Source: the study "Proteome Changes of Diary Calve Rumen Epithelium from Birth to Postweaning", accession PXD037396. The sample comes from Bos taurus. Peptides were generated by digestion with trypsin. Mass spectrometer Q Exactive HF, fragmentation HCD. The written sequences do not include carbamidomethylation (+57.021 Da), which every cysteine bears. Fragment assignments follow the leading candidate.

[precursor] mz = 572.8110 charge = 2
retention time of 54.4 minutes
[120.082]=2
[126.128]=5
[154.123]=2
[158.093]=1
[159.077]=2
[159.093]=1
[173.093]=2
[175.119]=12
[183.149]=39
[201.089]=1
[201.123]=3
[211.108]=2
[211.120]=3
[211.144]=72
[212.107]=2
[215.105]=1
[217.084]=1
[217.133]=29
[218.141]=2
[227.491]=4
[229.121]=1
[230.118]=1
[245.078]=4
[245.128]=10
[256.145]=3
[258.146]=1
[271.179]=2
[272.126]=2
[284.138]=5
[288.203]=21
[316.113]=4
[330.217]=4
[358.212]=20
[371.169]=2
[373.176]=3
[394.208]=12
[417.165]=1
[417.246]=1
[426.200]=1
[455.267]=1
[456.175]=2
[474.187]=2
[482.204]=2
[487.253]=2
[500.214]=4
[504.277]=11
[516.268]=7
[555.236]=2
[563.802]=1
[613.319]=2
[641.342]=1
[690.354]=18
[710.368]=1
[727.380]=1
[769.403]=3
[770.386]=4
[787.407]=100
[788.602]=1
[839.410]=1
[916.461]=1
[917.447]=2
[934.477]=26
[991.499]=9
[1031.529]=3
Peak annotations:
158.09 y1-NH3
175.12 y1
183.15 a2
211.14 b2
271.18 y2-NH3
288.20 y2
417.25 y3
516.27 y8++
563.80 prec-H2O++
710.37 b6-H2O
839.41 b7-H2O
916.46 y7-H2O
917.45 y7-NH3
934.48 y7
1031.53 y8
Putative peptide: LPTMERELR, 0.98
Calculated mass: 1143.6070 Da
Error: +0.4 ppm
Bonds covered: 5 of 8
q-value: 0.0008
Source protein: Mitotic spindle assembly checkpoint protein MAD1 (MAD1L1, A0A3Q1MWV1)
Observed mass: 1143.607 Da